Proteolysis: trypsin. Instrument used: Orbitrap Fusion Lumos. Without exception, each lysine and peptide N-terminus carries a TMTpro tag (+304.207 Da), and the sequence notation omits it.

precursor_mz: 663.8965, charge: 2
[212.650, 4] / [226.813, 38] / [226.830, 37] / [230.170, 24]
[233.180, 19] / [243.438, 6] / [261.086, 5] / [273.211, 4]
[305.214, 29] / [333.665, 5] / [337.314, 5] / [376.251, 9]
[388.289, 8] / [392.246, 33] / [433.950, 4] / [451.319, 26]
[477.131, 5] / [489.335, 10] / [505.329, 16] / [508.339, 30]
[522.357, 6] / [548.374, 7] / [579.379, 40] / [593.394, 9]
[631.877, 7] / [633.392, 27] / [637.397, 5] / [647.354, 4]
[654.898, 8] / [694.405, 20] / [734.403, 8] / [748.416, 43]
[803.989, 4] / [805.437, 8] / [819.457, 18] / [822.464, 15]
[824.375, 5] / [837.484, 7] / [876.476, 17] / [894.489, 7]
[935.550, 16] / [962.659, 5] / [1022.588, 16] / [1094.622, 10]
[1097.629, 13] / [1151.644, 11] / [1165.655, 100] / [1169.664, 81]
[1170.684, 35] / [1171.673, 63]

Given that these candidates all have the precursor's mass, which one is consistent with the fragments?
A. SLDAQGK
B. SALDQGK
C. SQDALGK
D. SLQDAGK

D, namely SLQDAGK. Ion matches (b and y): 8 for A, 6 for B, 6 for C and 12 for D.

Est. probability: 0.99
Assignments: 305.214 -> cleaved tag | 392.246 -> b1 | 451.319 -> y1 | 505.329 -> b2 | 508.339 -> y2 | 579.379 -> y3 | 633.392 -> b3 | 654.898 -> p-H2O^2+ | 694.405 -> y4 | 748.416 -> b4 | 805.437 -> y5-NH3 | 819.457 -> b5 | 822.464 -> y5 | 876.476 -> b6 | 935.550 -> y6